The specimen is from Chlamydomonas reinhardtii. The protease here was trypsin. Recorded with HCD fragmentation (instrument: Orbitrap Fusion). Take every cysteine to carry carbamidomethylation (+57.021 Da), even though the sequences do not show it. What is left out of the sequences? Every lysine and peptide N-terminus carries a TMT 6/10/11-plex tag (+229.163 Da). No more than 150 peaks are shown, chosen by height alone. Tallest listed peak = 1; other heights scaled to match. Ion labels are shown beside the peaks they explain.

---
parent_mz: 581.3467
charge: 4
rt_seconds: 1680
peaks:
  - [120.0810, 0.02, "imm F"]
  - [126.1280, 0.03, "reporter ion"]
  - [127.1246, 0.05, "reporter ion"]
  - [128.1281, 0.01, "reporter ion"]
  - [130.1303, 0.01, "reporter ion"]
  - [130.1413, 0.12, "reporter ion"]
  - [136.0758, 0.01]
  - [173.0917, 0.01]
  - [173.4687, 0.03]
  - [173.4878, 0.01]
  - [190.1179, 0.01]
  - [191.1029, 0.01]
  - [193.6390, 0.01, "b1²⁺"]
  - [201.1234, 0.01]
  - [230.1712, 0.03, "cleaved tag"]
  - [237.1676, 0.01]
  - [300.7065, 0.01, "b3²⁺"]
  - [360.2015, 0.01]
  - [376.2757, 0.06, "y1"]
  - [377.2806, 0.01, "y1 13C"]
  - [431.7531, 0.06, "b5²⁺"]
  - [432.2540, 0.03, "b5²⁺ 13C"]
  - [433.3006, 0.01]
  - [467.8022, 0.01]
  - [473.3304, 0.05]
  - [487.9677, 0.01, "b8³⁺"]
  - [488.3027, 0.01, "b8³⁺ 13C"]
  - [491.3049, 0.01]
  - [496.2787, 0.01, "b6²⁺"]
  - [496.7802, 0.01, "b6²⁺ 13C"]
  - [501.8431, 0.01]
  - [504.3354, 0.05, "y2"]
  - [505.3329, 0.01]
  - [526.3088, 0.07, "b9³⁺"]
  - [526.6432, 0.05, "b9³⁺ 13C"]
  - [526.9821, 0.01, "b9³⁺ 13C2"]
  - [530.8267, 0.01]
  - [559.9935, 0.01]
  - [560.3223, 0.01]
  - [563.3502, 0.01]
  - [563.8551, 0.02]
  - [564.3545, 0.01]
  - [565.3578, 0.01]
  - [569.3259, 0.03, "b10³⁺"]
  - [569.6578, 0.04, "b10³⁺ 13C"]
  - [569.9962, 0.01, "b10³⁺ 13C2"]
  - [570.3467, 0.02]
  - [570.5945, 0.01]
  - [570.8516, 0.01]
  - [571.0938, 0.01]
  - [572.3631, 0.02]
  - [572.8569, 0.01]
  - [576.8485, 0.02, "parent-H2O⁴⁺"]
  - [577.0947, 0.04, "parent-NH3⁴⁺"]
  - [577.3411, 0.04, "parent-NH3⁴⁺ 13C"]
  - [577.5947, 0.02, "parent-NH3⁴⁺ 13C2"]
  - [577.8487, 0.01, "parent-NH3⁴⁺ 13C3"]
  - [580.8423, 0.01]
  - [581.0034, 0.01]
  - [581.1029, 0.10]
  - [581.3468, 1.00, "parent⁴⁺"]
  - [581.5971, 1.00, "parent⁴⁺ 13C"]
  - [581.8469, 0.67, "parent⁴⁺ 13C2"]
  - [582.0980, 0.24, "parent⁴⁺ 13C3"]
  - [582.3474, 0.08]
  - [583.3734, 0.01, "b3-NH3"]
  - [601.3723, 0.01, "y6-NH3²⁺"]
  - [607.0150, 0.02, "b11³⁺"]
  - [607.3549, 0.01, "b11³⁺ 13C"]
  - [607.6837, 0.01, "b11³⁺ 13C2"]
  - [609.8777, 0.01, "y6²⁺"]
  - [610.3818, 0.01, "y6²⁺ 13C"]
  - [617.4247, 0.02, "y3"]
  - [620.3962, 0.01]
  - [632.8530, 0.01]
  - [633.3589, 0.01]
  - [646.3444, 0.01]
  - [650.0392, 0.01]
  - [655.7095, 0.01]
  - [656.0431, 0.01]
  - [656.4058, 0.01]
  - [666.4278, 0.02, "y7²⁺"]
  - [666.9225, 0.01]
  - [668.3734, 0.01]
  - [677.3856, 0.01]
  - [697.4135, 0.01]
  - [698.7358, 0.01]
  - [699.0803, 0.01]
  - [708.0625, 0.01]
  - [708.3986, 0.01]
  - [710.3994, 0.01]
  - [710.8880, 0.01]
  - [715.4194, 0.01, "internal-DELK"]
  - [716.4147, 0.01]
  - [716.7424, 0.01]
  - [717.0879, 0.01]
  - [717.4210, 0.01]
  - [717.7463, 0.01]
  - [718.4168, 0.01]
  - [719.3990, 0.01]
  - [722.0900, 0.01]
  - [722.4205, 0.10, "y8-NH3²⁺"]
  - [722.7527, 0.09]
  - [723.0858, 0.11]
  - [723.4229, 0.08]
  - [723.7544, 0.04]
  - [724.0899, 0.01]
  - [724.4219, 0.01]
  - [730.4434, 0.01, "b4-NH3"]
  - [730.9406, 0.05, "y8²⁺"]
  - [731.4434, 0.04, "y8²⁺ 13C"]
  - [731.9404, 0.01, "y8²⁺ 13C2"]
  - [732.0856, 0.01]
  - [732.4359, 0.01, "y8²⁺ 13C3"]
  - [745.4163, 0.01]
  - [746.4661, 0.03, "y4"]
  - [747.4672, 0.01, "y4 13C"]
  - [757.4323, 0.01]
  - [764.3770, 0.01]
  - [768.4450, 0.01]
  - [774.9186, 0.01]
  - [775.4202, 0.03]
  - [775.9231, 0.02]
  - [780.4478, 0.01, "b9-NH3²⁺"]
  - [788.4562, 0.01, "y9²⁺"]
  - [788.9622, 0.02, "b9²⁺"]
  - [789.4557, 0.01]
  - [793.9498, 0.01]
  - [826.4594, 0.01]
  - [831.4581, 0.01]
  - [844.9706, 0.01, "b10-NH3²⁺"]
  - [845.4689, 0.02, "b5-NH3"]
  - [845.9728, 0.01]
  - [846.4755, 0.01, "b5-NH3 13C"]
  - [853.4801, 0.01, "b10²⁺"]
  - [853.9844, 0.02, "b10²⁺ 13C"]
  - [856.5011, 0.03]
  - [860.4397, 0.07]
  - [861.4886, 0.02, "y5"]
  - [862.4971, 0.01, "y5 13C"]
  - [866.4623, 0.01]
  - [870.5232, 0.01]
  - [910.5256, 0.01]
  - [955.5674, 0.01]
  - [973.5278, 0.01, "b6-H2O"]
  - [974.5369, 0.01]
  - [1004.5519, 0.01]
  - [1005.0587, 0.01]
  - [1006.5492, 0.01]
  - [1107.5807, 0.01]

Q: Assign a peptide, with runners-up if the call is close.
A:
- RLTFDELKDEIQK (0.99)